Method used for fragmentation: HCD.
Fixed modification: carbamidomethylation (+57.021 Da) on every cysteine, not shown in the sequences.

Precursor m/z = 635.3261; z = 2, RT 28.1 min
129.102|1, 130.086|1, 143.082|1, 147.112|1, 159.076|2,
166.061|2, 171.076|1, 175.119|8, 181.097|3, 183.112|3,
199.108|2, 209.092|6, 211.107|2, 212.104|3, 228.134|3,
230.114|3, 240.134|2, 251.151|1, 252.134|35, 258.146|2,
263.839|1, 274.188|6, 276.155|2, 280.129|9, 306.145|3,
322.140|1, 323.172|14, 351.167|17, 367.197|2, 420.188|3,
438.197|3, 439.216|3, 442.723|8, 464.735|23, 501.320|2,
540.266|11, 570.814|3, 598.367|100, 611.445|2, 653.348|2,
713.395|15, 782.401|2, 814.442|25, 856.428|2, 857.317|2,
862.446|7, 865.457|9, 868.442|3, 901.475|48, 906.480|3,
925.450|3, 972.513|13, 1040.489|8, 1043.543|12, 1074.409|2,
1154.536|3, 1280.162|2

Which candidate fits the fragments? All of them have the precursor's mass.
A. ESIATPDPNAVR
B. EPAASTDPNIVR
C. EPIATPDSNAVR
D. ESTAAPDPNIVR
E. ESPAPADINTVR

Final answer: B, EPAASTDPNIVR. Matched fragment ions of the b and y series: 3 for A, 9 for B, 4 for C, 6 for D and 3 for E.

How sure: 99%
Peak annotations: {"175.12": "y1", "274.19": "y2", "501.32": "y4", "598.37": "y5", "713.40": "y6", "814.44": "y7", "901.48": "y8", "972.51": "y9", "1043.54": "y10", "442.72": "y8-NH3++", "209.09": "b2-H2O", "280.13": "b3-H2O", "351.17": "b4-H2O", "438.20": "b5-H2O", "199.11": "a2", "143.08": "internal AA", "159.08": "internal AS", "212.10": "internal PN", "228.13": "internal NI", "230.11": "internal AAS", "240.13": "internal PAA"}